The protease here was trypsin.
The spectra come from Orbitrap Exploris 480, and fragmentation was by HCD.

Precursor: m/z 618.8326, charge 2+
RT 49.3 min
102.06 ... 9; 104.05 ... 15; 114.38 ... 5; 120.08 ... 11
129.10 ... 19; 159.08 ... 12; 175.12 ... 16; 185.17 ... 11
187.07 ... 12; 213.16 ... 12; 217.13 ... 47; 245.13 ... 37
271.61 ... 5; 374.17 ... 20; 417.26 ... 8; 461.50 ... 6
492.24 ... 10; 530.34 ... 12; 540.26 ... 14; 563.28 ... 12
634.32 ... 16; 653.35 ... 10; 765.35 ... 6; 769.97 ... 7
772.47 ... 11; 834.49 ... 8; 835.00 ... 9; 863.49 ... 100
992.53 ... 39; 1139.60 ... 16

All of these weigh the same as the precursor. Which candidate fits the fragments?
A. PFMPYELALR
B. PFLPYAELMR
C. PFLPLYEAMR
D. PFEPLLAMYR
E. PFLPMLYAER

D, that is, PFEPLLAMYR. Tally of matched b and y ions: 4 for A, 4 for B, 4 for C, 8 for D and 4 for E.

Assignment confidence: 99%
Marked peaks:
- y(7), 863.49
- a(2), 217.13
- y(8), 992.53
- b(2), 245.13
- b(3), 374.17
- y(9), 1139.60
- y(1), 175.12
- imm. M, 104.05
- y(4), 540.26
- imm. F, 120.08
- y(5), 653.35
- imm. E, 102.06